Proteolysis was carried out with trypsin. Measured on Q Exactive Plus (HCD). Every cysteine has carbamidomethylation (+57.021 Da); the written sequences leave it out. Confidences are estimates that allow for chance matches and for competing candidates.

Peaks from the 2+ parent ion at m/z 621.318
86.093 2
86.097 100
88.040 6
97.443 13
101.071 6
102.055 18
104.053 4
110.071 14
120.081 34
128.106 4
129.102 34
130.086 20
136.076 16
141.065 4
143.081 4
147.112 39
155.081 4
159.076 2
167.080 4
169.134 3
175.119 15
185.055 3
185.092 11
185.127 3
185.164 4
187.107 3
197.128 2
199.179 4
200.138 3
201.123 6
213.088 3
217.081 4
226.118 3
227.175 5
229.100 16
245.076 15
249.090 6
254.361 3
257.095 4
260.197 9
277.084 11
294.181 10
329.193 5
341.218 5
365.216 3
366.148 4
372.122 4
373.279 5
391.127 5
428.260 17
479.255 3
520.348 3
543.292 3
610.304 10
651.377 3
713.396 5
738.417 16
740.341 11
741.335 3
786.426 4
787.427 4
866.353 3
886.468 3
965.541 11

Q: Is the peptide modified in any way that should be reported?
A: Yes (oxidation on M1).

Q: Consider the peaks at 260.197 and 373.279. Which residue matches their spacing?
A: The step is 113.082; leucine or isoleucine (L/I) has residue mass 113.084 and matches it.

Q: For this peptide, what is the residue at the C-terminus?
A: K = lysine.

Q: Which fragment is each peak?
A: immonium L/I = 86.097, immonium E = 102.055, immonium M = 104.053, immonium F = 120.081, y1-18 = 129.102, y1-17 = 130.086, y1 = 147.112, int. LI-28 = 199.179, int. LS = 201.123, b2-64 = 213.088, int. LI = 227.175, a2 = 249.090, y2 = 260.197, b2 = 277.084, int. SMF = 366.148, y3 = 373.279, b3 = 391.127, y4 = 520.348, y6 = 738.417, y8 = 965.541

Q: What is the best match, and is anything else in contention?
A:
1. M(+15.99)ENLSMFLIK (very strong)

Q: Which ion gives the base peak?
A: The peak at m/z 86.097 is the ion immonium L/I, which here means the immonium ion of leucine or isoleucine.

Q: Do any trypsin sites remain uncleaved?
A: There are none.

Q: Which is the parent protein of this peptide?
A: Protein TANC2 (Tanc2, A2A690), residues 745 to 754.

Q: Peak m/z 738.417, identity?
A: m/z 738.417 = y6; the last 6 residues (SMFLIK), charge 1+.